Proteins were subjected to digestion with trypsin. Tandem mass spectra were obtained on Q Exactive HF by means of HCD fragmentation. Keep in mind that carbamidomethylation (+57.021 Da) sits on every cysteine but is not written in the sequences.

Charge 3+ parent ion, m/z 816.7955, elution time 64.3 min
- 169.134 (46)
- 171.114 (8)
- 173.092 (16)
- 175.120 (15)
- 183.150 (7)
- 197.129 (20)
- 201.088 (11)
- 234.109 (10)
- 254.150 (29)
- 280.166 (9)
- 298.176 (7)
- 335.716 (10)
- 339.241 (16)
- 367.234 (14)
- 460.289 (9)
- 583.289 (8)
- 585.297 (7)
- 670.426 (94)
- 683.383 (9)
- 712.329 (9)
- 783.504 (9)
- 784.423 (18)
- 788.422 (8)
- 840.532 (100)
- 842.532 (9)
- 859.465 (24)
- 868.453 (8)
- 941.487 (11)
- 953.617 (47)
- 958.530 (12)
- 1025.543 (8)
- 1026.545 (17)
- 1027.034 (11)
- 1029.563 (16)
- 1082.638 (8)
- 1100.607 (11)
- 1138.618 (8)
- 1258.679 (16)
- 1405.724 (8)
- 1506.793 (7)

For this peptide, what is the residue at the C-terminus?
Arginine, symbol R.

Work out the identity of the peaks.
175.120	y1+ +R
460.289	y4+ +TAL
670.426	y6+ +PL
335.716	y6++
783.504	y7+ +L
840.532	y8+ +G
953.617	y9+ +I
1082.638	y10+ +E
683.383	b6+
784.423	b7+ +T
1025.543	b10+ +PGS
1138.618	b11+ +L
280.166	b3-NH3+
171.114	int(IG)
173.092	int(TA)
298.176	int(PTV)

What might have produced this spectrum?
1. KAPTVWTPGSLNNEIGLPLTALR: 99%